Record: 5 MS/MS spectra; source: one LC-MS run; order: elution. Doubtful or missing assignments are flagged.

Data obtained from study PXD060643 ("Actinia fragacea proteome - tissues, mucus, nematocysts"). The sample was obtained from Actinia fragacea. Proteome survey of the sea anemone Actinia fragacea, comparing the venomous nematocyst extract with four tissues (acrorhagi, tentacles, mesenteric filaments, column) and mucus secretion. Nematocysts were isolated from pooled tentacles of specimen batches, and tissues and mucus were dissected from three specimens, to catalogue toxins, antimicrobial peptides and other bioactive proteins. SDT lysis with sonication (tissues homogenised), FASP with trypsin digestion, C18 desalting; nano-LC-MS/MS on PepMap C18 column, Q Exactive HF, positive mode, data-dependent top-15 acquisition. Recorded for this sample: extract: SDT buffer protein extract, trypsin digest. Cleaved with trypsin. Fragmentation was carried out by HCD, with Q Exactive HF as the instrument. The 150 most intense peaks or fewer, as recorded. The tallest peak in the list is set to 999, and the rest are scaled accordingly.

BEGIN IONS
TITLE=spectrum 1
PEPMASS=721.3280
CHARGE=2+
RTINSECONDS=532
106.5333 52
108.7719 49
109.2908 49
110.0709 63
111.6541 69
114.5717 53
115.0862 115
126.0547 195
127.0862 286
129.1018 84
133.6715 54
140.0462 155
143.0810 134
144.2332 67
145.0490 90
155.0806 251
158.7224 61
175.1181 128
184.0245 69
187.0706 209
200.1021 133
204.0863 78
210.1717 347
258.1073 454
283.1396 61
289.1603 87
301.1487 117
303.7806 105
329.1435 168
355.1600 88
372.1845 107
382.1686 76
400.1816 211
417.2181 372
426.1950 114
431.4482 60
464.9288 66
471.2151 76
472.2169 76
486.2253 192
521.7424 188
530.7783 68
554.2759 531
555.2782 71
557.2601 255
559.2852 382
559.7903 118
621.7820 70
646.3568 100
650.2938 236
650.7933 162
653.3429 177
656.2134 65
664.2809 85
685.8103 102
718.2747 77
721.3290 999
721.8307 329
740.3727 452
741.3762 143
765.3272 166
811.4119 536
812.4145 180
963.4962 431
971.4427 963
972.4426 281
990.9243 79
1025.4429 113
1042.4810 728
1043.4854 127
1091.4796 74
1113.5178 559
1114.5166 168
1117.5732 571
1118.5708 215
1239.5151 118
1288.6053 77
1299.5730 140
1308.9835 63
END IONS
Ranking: no peptide assigned

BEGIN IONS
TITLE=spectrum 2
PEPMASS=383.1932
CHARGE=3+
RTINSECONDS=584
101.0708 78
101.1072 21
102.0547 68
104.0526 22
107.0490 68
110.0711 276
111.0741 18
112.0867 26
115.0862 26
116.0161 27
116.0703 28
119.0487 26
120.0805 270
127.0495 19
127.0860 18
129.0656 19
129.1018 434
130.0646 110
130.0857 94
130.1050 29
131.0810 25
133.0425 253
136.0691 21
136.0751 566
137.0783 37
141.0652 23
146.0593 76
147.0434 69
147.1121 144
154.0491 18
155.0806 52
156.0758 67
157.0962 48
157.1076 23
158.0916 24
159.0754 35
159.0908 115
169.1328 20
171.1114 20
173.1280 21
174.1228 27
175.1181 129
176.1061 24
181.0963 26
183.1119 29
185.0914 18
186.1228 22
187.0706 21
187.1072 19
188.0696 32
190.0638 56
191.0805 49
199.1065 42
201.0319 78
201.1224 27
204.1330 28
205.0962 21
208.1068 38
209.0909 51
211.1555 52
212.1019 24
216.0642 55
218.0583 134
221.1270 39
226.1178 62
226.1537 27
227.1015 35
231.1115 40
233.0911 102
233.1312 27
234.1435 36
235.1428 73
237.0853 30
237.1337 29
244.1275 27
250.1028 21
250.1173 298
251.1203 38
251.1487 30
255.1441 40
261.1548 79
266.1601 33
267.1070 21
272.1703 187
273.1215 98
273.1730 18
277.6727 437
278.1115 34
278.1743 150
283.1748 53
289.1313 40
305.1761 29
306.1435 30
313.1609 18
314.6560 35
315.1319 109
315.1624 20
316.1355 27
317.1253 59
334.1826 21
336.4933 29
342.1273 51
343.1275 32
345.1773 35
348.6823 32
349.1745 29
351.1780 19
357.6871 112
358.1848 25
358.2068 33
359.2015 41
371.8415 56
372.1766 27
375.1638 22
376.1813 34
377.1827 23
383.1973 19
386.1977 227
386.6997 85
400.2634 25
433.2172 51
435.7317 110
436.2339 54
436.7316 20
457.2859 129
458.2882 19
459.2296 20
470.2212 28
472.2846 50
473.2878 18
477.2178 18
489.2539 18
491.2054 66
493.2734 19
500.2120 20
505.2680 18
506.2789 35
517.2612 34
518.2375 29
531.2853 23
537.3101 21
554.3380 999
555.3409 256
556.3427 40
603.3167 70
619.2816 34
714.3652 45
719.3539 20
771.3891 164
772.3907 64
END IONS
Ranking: unidentified

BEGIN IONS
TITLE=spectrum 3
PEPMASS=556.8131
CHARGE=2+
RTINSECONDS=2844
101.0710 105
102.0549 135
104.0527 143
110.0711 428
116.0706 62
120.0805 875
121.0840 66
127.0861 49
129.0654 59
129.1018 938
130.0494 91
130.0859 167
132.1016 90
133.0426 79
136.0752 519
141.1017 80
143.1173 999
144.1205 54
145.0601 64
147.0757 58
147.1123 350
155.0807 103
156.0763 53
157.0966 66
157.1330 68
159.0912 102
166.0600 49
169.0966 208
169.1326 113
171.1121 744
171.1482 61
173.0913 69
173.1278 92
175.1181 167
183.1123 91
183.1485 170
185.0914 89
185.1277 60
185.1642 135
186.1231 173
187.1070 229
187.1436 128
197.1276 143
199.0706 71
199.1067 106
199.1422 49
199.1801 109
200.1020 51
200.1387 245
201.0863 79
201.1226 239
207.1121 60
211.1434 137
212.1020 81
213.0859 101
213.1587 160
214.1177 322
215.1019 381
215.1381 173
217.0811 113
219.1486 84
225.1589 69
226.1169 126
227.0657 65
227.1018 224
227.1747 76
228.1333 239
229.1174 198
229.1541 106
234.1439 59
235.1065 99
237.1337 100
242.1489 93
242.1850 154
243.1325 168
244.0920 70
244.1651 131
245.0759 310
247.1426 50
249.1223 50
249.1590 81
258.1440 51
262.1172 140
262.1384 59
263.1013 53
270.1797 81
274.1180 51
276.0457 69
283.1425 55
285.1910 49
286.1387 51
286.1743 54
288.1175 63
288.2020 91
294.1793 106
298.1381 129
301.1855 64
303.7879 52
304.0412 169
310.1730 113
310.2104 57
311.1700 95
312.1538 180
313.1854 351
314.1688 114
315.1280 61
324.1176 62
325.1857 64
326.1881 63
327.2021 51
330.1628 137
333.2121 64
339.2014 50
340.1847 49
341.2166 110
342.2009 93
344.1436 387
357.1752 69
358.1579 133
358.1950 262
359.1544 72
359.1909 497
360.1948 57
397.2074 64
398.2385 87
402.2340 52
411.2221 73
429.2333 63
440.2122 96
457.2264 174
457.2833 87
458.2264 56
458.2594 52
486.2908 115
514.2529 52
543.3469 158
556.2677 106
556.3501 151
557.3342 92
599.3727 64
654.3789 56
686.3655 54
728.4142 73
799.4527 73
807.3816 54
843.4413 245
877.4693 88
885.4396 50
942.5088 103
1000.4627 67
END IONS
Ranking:
1) VDVLEVVPDK: 0.35
2) something else: 0.65
Identified fragments:
102.0549 → Imm-E
129.1018 → y1-H2O
130.0859 → y1-NH3
147.1123 → y1
187.1070 → a2
215.1019 → b2
262.1384 → y2
286.1743 → a3
314.1688 → b3
359.1909 → y3
360.1948 → y3 isotope
458.2594 → y4
686.3655 → y6
799.4527 → y7

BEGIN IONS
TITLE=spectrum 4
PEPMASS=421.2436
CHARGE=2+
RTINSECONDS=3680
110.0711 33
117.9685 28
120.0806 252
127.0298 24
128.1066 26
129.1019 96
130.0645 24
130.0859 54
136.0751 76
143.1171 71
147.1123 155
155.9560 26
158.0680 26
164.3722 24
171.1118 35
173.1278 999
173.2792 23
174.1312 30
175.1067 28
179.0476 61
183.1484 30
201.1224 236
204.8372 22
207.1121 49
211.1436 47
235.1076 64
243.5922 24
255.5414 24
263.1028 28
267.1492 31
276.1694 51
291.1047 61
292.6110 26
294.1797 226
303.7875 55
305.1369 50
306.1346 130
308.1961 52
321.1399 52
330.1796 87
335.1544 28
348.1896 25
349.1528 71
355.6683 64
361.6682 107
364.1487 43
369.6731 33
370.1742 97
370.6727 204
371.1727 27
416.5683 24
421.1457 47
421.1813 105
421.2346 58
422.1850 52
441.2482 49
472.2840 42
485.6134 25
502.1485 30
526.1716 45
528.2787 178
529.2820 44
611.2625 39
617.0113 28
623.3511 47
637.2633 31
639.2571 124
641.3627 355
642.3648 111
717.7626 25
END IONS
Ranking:
1) SLLSFFK: 0.85
2) something else: 0.15
Mods: none
Precursor error: -2.2 ppm
Matched intensity: 56%
Identified fragments:
120.0806 → Imm-F
129.1019 → y1-H2O
130.0859 → y1-NH3
147.1123 → y1
173.1278 → a2
174.1312 → a2 isotope
201.1224 → b2
207.1121 → int SF-CO
235.1076 → int SF
276.1694 → y2-H2O
294.1797 → y2
330.1796 → int LSF-H2O
348.1896 → int LSF
441.2482 → y3
528.2787 → y4
529.2820 → y4 isotope
623.3511 → y5-H2O
641.3627 → y5
642.3648 → y5 isotope

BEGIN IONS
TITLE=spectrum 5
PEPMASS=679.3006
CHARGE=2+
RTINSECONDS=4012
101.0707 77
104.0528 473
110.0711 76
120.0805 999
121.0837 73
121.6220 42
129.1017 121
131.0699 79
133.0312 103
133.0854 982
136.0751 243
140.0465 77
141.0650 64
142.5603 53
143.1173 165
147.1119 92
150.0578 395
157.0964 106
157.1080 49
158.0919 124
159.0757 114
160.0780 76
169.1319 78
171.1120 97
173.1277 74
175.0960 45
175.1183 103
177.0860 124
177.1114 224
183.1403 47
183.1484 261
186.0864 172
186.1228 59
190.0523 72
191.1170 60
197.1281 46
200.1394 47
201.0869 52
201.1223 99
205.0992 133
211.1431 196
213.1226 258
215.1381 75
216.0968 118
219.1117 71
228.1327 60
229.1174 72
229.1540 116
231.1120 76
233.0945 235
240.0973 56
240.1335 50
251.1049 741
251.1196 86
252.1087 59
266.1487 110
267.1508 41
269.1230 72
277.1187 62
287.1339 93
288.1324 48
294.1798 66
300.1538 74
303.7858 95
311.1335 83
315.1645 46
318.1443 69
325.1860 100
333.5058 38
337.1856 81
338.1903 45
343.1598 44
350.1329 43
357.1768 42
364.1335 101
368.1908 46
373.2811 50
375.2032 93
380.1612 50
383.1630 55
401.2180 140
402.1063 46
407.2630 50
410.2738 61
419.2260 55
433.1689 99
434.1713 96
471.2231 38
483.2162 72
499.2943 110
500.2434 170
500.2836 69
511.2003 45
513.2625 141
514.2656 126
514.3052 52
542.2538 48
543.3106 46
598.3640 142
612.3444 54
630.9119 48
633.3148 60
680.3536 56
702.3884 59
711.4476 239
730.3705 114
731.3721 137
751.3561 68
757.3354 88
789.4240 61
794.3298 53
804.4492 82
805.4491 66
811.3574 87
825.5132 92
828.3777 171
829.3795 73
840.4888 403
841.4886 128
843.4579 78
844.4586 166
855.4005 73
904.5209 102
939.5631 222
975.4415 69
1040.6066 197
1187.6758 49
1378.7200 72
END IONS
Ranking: none found